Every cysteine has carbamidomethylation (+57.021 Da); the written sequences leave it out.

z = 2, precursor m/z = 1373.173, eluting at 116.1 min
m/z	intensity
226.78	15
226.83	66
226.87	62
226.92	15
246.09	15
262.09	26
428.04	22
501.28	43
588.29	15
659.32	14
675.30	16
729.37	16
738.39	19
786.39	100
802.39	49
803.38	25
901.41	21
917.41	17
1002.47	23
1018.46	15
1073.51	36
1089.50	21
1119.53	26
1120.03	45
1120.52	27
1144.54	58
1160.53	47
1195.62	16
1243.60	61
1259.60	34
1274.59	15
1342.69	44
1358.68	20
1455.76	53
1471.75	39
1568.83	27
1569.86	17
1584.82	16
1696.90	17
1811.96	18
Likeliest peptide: NMITGAAQM(ox)DGAILVVAATDGPMPQTR - likely or NM(ox)ITGAAQMDGAILVVAATDGPMPQTR - unlikely
Protein match: Elongation factor Tu (tufA, P0A6N3)
Protein's organism: Escherichia coli
Explained peaks, assuming the first: 501.28: y(4), 729.37: y(6), 786.39: y(7), 901.41: y(8), 1002.47: y(9), 1073.51: y(10), 1144.54: y(11), 1243.60: y(12), 1342.69: y(13), 1455.76: y(14), 1568.83: y(15), 1696.90: y(17), 1811.96: y(18), 246.09: b(2), 588.29: b(6), 659.32: b(7)

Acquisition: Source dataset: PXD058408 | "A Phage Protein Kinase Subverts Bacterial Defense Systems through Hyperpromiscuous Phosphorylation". Taxonomy: Escherichia coli. Experimental condition: material: cells. The digest was prepared with trypsin. MS2 fragmentation method: HCD.